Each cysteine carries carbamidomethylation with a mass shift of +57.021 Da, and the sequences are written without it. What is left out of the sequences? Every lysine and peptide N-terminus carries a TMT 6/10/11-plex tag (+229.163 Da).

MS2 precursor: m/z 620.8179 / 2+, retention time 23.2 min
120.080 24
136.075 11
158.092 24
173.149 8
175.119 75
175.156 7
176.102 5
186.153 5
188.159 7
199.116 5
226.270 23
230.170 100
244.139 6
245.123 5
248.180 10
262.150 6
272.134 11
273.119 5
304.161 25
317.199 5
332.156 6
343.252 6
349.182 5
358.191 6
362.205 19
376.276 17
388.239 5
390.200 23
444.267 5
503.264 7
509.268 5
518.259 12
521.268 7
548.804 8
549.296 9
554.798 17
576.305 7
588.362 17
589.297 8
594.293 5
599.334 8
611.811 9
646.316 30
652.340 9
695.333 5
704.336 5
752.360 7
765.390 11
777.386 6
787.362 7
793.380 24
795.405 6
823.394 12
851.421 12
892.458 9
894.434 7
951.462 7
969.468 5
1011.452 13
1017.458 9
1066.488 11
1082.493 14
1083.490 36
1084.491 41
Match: CQAGFVSSR [0.99]
Molecular formula: C49[13C]4H86N15[15N]O16S; Theoretical neutral mass: 1239.6233 Da; Mass error: -1.7 ppm; Bonds covered: 8 of 8; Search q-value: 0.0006; Source protein: Laminin subunit alpha-5 (LAMA5, O15230); Protein positions: 1895-1903; Observed mass: 1239.621 Da; Residues the ladder does not order: none
Fragment assignments:
120.080 24 imm. F
136.075 11 ?
158.092 24 y1-NH3
173.149 8 ?
175.119 75 y1
175.156 7 ?
176.102 5 ?
186.153 5 ?
188.159 7 ?
199.116 5 ?
226.270 23 ?
230.170 100 whole tag
244.139 6 y2-H2O
245.123 5 y2-NH3
248.180 10 ?
262.150 6 y2
272.134 11 ?
273.119 5 ?
304.161 25 ?
317.199 5 ?
332.156 6 y3-NH3
343.252 6 ?
349.182 5 y3
358.191 6 ?
362.205 19 a1
376.276 17 ?
388.239 5 ?
390.200 23 b1
444.267 5 ?
503.264 7 ?
509.268 5 ?
518.259 12 b2
521.268 7 ?
548.804 8 ?
549.296 9 ?
554.798 17 ?
576.305 7 ?
588.362 17 ?
589.297 8 b3
594.293 5 ?
599.334 8 ?
611.811 9 precursor-H2O++
646.316 30 b4
652.340 9 y6
695.333 5 ?
704.336 5 ?
752.360 7 ?
765.390 11 a5
777.386 6 ?
787.362 7 ?
793.380 24 b5
795.405 6 ?
823.394 12 ?
851.421 12 ?
892.458 9 b6
894.434 7 ?
951.462 7 ?
969.468 5 ?
1011.452 13 ?
1017.458 9 ?
1066.488 11 ?
1082.493 14 ?
1083.490 36 ?
1084.491 41 ?

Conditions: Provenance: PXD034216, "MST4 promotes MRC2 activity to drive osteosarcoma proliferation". Biological source: Homo sapiens. Experimental condition: strain: SaOS-2; material: osteosarcoma cells; tmt mix: MST4 overexpression and empty vector control, three replicates each. Digestion of the proteins employed trypsin. Measured on Orbitrap Fusion (HCD).